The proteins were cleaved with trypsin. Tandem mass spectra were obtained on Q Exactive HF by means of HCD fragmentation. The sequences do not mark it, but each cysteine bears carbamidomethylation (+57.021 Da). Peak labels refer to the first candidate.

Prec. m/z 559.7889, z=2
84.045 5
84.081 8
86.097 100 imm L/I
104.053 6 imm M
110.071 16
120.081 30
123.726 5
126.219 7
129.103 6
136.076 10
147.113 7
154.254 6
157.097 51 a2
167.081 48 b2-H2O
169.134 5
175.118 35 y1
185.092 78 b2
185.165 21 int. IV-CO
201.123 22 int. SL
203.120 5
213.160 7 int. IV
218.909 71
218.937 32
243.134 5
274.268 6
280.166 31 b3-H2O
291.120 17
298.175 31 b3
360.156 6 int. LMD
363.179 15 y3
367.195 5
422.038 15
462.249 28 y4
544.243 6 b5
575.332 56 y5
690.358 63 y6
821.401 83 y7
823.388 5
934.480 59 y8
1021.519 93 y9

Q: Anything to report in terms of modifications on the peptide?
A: None.

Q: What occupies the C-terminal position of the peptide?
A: Arginine (R).

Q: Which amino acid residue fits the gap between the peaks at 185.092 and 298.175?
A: The distance between the peaks is 113.083, which fits the residue mass of leucine or isoleucine (L/I), 113.084.

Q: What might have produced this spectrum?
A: PSLMDIVGMR
Reliability: 99%
Competing matches: nothing close